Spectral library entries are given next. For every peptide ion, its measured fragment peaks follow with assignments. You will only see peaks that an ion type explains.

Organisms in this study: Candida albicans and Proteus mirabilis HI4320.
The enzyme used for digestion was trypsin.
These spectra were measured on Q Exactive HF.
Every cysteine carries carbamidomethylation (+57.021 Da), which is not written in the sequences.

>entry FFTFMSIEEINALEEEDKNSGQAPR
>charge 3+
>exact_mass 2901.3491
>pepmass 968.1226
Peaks
120.081/1000 imm(F)
173.128/131 SI-28 internal
175.119/66 y1
186.088/52 NA internal
201.123/97 SI internal
215.140/47 IE-28 internal
219.080/37 MS internal
221.128/240 FT-28 internal
228.134/38 IN internal
231.113/78 FT-18 internal
241.082/33 EE-18 internal
243.133/100 IE internal
249.123/223 FT internal
251.121/61 FM-28 internal
255.147/36 y2-17
259.091/122 EE internal
267.149/462 a2
272.172/101 y2
279.115/50 FM internal
295.144/282 b2
299.172/73 INA internal
330.167/68 SIE internal
343.209/88 y3
348.138/35 FMS-18 internal
366.148/31 FMS internal
372.178/71 IEE internal
378.181/336 b3-18
380.163/40 TFM internal
396.192/165 b3
428.213/53 EINA internal
459.211/82 SIEE internal
461.210/45 MSIE internal
528.287/68 y5
615.324/105 y6
729.366/138 y7
857.457/179 y8
972.479/94 y9
1101.524/68 y10
1230.579/93 y11
1341.602/35 b11-18
1342.596/36 b11-17
1359.624/126 b11
1472.714/92 y13
1543.730/68 b13
1657.772/90 y15
Reliability: secure

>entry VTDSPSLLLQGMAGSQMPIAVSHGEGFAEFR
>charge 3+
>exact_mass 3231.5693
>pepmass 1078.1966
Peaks
157.097/96 SP-28 internal
167.081/235 SP-18 internal
173.129/211 a2
175.119/239 y1
183.149/277 PI-28 internal
185.092/228 SP internal
201.123/277 b2
203.065/117 DS internal
211.144/281 PI internal
216.098/109 SQ internal
227.175/88 LL internal
242.149/100 LQ internal
273.118/115 GSQ internal
280.165/344 PSL-18 internal
282.181/179 PIA internal
298.139/119 b3-18
298.176/409 PSL internal
299.173/124 LQG internal
304.113/118 TDS internal
314.207/102 SLL internal
316.150/102 b3
317.127/125 QGM internal
322.187/444 y2
403.181/162 b4
411.262/303 PSLL internal
451.230/103 y3
482.221/146 b5-18
522.267/88 y4
524.344/102 PSLLL internal
569.259/85 b6-18
682.339/126 b7-18
700.352/96 b7
726.357/372 y6
758.881/155 y14^2
813.438/112 b8
855.398/90 y7
912.421/471 y8
1049.477/268 y9
1136.511/779 y10
1235.584/276 y11
1306.622/341 y12
1419.694/95 y13
1516.753/1000 y14
Reliability: secure

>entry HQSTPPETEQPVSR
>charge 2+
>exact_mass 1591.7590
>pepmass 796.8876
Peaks
158.093/67 y1-17
175.119/366 y1
216.099/93 QS internal
248.116/226 b2-18
249.098/685 b2-17
266.125/1000 b2
335.149/91 b3-18
353.159/135 b3
436.191/230 b4-18
441.246/85 y4-17
454.209/155 b4
458.275/221 y4
570.294/129 y10^2
586.333/183 y5
682.308/79 PPETEQ internal
816.424/127 y7
1042.516/274 y9
1121.572/74 y10-18
1122.563/107 y10-17
1139.573/995 y10
1240.605/200 y11
1327.654/591 y12
1438.704/66 y13-17
1455.707/86 y13
1456.707/132 y13 isotope
Reliability: secure

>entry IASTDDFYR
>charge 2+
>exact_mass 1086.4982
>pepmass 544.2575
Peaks
120.081/1000 imm(F)
136.076/694 imm(Y)
157.134/708 a2
158.092/219 y1-17
171.077/100 ST-18 internal
175.119/723 y1
185.129/561 b2
189.087/80 ST internal
321.155/170 y2-17
338.182/82 y2
485.251/662 y3
600.274/402 y4
715.304/184 y5
816.347/134 y6
903.386/524 y7
Reliability: secure

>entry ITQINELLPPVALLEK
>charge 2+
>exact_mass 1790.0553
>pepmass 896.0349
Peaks
129.102/126 y1-18
147.113/88 y1
187.143/78 a2
197.129/370 b2-18
215.138/143 b2
258.146/81 y2-18
268.166/131 PVA internal
294.182/249 PPV internal
325.187/418 b3-18
339.166/95 INE-18 internal
343.198/207 b3
357.178/312 INE internal
365.218/382 PPVA internal
478.304/427 PPVAL internal
502.325/110 y4
573.358/180 y5
591.386/258 PPVALL internal
682.346/110 b6-17
769.484/98 y7
866.536/1000 y8
979.619/158 y9
Reliability: secure